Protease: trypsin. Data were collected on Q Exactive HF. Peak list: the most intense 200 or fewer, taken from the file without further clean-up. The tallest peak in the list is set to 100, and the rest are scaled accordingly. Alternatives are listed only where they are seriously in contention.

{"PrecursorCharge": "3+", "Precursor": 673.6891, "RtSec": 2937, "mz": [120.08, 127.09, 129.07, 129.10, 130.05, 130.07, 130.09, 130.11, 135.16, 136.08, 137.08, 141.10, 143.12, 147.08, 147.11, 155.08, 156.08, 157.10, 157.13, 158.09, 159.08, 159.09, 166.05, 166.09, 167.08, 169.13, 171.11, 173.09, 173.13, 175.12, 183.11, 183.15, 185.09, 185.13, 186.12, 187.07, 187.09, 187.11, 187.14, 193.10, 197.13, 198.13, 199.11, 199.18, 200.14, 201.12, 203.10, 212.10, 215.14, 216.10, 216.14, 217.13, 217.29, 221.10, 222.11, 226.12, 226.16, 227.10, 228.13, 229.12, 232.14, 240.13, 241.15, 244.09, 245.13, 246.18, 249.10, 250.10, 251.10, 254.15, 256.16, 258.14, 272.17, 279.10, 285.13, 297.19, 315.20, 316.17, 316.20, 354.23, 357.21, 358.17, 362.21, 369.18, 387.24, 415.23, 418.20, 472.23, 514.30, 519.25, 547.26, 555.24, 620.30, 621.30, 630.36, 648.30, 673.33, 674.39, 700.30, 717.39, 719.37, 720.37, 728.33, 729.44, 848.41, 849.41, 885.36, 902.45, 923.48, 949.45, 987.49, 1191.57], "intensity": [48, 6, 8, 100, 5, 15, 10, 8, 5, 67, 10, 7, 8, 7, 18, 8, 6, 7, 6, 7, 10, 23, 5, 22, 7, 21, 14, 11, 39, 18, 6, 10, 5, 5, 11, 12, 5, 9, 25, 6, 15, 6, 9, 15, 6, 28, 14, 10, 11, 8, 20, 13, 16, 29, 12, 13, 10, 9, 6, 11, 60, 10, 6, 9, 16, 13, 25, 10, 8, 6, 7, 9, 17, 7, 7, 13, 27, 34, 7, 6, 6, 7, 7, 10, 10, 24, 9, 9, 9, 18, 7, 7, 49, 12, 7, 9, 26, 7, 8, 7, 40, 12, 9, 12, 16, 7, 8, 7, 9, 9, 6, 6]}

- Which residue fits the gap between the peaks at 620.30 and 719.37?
  Observed 99.07, residue mass 99.07, matched to valine (V).

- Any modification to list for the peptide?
  No reportable modification.

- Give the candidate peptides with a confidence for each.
  SKVPFAVVGANTEVTTADGR, probability 99%

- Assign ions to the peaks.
  y1+ 175.12
y2+ 232.14
y4+ 418.20
y5+ 519.25
y6+ 620.30
y7+ 719.37
y8+ 848.41
y9+ 949.45
y18++ 902.45
b2+ 216.14
b3+ 315.20
b6+ 630.36
b7+ 729.44
y1-NH3+ 158.09
b2-H2O+ 198.13
b2-NH3+ 199.11
b3-H2O+ 297.19
int VGA 228.13
int ADG 244.09
int VVG 256.16
int PFA 316.17
int VPFA 415.23
int PFAVV 514.30
immonium F 120.08
b3+ isotope 316.20
y7+ isotope 720.37
y8+ isotope 849.41